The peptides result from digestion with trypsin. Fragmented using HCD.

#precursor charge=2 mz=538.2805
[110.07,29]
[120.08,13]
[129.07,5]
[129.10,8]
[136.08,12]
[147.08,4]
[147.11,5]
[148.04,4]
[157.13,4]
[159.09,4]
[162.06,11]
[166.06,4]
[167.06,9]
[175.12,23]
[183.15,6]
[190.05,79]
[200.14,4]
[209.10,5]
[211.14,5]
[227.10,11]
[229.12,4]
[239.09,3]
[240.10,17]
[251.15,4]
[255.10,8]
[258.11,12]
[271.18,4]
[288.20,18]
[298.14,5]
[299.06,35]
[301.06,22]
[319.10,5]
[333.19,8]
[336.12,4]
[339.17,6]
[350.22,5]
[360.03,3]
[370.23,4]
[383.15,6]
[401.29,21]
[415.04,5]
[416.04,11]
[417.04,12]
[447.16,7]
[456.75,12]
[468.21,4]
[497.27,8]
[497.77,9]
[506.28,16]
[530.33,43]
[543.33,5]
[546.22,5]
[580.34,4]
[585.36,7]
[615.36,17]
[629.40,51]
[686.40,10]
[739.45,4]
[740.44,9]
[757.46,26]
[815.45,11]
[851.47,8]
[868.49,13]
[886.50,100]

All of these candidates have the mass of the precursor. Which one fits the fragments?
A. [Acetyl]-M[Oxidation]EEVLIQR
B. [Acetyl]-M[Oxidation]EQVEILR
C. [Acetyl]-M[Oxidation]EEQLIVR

Candidate B. Count of matched b and y ions: 5 for A, 11 for B and 5 for C.

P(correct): 99%
Peak assignments:
a1	162.06
y1	175.12
b1	190.05
internal VE	229.12
internal EQ-H2O	240.10
b2-CH4SO	255.10
internal EQ	258.11
y2-NH3	271.18
y2	288.20
b2	319.10
y6-H2O 2+	370.23
b3-CH4SO	383.15
y3	401.29
b3	447.16
parent-CH4SO 2+	506.28
y4	530.33
b4	546.22
y5	629.40
y6-H2O	739.45
y6-NH3	740.44
y6	757.46
y7-H2O	868.49
y7	886.50